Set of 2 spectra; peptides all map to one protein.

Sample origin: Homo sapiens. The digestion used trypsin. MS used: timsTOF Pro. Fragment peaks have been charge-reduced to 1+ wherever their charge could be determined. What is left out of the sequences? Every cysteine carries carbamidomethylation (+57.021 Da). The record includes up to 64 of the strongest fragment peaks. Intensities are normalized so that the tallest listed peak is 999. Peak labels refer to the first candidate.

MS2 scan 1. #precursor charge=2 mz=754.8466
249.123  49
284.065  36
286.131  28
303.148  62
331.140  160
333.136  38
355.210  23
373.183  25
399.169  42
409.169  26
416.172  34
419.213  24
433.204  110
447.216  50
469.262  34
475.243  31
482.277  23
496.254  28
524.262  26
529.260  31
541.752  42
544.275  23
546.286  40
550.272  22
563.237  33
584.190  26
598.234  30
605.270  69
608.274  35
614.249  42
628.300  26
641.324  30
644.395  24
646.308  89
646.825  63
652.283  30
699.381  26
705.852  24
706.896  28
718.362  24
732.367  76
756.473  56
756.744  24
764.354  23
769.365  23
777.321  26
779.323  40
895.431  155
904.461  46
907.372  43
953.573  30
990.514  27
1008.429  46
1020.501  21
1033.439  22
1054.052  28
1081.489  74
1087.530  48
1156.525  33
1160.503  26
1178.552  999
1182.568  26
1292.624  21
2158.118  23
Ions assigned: y4 (433.204); y5 (546.286); y6 (732.367); y7 (895.431); y9 (1081.489); y10 (1178.552); y11 2+ (646.308); b3 (331.140); b6 (614.249); b7 (777.321); y4-NH3 (416.172); y5-NH3 (529.260); a3 (303.148)
Proposed sequence: CGLPGEYWLGNDK (99%)

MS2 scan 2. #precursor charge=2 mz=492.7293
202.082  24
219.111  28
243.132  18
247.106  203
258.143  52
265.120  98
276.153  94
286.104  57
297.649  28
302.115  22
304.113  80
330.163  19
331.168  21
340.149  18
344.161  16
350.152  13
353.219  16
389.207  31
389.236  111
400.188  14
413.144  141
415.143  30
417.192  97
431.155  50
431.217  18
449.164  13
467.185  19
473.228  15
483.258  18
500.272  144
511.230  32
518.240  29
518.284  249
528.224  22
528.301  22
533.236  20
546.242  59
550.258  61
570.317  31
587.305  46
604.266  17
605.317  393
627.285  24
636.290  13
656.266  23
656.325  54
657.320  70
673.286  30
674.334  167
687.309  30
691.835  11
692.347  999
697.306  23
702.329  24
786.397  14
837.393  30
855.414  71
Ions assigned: y2 (276.153); y3 (389.236); y4 (518.284); y5 (605.317); y6 (692.347); y7 (855.414); b4 (467.185); y2-H2O (258.143); y4-H2O (500.272); y5-H2O (587.305); y6-H2O (674.334); y7-H2O (837.393); b4-H2O (449.164); a2 (265.120); internal-SSE-H2O (286.104); internal-SSE (304.113)
Proposed sequence: EYSSELEK (99%)

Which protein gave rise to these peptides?
Fibrinogen beta chain (FGB, P02675).

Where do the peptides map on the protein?
EYSSELEK (171-178), CGLPGEYWLGNDK (316-328).

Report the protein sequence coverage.
The coverage comes to 21 of 491 residues, or 4%.